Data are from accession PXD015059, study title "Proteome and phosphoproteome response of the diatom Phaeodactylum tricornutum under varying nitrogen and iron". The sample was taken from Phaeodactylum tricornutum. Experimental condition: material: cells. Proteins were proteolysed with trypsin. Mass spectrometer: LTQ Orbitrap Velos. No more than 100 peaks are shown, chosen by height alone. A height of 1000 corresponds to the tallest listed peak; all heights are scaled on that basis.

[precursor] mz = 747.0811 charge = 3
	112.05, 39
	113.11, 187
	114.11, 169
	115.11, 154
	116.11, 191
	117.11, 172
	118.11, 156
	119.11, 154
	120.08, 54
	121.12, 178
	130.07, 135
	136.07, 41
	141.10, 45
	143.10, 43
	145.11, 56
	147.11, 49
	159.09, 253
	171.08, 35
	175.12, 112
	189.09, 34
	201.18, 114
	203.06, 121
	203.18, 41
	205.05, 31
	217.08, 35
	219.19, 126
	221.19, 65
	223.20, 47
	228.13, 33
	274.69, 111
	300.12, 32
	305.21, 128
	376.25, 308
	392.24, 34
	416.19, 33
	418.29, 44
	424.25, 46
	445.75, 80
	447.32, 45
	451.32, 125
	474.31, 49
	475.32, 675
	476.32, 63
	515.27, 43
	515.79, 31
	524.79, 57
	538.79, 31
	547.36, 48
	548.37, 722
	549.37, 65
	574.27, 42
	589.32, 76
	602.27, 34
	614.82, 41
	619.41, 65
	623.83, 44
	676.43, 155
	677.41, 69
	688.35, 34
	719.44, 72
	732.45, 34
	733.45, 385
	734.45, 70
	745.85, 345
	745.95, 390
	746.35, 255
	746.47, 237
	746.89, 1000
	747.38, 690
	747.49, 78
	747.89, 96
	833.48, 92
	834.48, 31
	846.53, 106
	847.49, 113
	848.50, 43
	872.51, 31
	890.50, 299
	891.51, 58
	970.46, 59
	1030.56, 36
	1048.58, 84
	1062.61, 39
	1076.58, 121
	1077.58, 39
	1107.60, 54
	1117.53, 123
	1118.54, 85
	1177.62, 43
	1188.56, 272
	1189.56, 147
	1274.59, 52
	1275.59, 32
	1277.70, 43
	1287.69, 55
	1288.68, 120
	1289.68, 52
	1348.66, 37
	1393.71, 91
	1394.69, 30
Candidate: (itraq8)-AVPFNGWTSELGGAPK(itraq8), 99%
Calculated monoisotopic mass: 2238.2258 Da
Precursor error: -1.9 ppm
Share of listed intensity explained: 47%
Cleavages seen: 13 of 15
Protein: ATP synthase subunit gamma, mitochondrial (PHATRDRAFT_18398, B7FTE2)
Position in protein: 64-79
Taxon: Phaeodactylum tricornutum
What each peak is: 451.32 y(1) | 548.37 y(2) | 274.69 y(2)++ | 619.41 y(3) | 676.43 y(4) | 733.45 y(5) | 846.53 y(6) | 1062.61 y(8) | 376.25 b(1) | 475.32 b(2) | 719.44 b(4) | 833.48 b(5) | 890.50 b(6) | 1076.58 b(7) | 1177.62 b(8) | 1393.71 b(10) | 447.32 a(2) | 1048.58 a(7) | 171.08 int TS-H2O | 189.09 int TS | 217.08 int SE | 228.13 int LGG | 416.19 int PFNG | 602.27 int PFNGW | 159.09 imm(W) | 305.21 intact tag | 113.11 tag reporter | 114.11 tag reporter | 115.11 tag reporter | 116.11 tag reporter | 117.11 tag reporter | 118.11 tag reporter | 119.11 tag reporter | 121.12 tag reporter | 476.32 b(2) isotope | 549.37 y(2) isotope | 734.45 y(5) isotope | 834.48 b(5) isotope | 891.51 b(6) isotope | 1077.58 b(7) isotope